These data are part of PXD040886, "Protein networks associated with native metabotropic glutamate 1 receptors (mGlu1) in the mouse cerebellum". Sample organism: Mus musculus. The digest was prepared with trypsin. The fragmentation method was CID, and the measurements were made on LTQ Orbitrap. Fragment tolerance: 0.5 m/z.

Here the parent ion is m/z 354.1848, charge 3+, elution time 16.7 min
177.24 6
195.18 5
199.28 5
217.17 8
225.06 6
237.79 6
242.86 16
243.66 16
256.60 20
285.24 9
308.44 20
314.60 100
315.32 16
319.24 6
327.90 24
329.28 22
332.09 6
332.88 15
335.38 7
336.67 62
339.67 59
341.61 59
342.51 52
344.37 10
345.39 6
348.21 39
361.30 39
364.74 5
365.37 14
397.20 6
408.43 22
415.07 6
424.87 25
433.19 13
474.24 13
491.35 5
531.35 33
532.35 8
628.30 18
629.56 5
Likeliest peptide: GHHTPGLWR
Estimated confidence: 99%
Calculated monoisotopic mass: 1059.5362 Da
Share of listed intensity explained: 44%
Cleavages seen: 6 of 8
Protein's organism: Mus musculus
Neutral mass: 1059.533 Da
Explained peaks:
177.24 6 ?
195.18 5 b2
199.28 5 ?
217.17 8 b4²⁺
225.06 6 ?
237.79 6 y3²⁺
242.86 16 ?
243.66 16 ?
256.60 20 b5-H2O²⁺
285.24 9 b6-H2O²⁺
308.44 20 ?
314.60 100 y5²⁺
315.32 16 ?
319.24 6 ?
327.90 24 ?
329.28 22 ?
332.09 6 b3
332.88 15 ?
335.38 7 ?
336.67 62 ?
339.67 59 ?
341.61 59 ?
342.51 52 ?
344.37 10 ?
345.39 6 ?
348.21 39 precursor-H2O³⁺
361.30 39 y2
364.74 5 ?
365.37 14 y6²⁺
397.20 6 ?
408.43 22 ?
415.07 6 ?
424.87 25 y7-H2O²⁺
433.19 13 b4
474.24 13 y3
491.35 5 ?
531.35 33 y4
532.35 8 y4 iso1
628.30 18 y5
629.56 5 ?